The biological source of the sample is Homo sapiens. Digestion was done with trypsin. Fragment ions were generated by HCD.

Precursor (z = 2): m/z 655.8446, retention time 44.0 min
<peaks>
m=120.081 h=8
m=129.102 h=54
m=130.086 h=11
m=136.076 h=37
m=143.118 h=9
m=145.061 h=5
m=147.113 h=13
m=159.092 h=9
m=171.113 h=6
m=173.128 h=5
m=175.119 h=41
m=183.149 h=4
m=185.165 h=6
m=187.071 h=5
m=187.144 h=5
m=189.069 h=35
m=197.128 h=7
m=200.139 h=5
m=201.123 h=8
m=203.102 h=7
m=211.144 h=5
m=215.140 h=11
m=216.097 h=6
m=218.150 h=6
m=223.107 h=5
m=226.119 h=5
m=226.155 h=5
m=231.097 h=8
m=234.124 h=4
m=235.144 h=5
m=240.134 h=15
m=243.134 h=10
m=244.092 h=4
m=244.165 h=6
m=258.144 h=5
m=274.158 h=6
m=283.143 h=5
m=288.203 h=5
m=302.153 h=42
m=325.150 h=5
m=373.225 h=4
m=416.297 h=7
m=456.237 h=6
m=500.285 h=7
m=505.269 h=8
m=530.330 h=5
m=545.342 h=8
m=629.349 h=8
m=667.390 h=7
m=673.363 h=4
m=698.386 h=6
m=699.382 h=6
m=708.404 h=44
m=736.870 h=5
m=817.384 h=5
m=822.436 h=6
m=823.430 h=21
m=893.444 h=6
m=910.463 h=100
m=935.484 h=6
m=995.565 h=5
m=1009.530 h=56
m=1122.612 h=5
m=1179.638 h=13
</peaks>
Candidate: MGIVSDYEKIR
Confidence: almost certain
Modified residues: none; Elemental formula: C57H95N15O18S; Mass error: +3.5 ppm; Source protein: Ubiquitin-like modifier-activating enzyme 5 (UBA5, Q9GZZ9); Residues whose order the peaks leave open: none
Identified fragments: {"910.463": "y7", "1009.530": "y8", "708.404": "y5", "302.153": "b3", "175.119": "y1", "136.076": "Imm-Y", "189.069": "b2", "823.430": "y6", "240.134": "int. EK-H2O", "1179.638": "y10", "143.118": "int. GI-CO", "505.269": "y8 2+", "545.342": "y4", "416.297": "y3", "171.113": "int. GI", "274.158": "a3", "893.444": "y7-NH3", "1122.612": "y9", "258.144": "int. EK", "288.203": "y2"}